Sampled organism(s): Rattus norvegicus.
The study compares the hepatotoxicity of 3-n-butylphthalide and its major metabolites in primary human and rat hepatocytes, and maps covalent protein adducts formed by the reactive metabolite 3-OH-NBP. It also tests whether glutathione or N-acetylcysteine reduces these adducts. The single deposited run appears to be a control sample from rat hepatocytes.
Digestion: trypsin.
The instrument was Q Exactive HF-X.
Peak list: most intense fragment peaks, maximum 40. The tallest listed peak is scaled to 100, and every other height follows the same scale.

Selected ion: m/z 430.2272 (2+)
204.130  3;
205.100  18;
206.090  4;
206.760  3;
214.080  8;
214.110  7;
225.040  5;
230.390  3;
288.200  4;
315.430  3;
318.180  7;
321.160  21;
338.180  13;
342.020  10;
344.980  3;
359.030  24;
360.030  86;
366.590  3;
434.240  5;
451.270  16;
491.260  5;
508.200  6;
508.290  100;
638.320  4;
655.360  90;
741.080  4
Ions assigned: b2 at 205.100, y2-NH3 at 321.160, y2 at 338.180, y3-NH3 at 434.240, y3 at 451.270, y4-NH3 at 491.260, y4 at 508.290, y5 at 655.360
Ranking:
1. GFFGLYR (98%)
Mods: none | Molecular formula: C43H58N10O9 | Mass error: +1.2 ppm | Backbone bonds with an ion: 4 of 6 | Observed mass: 858.440 Da | Cleavage: one end was not made by the enzyme | Stretches of unproven order: G1-F2, Y6-R7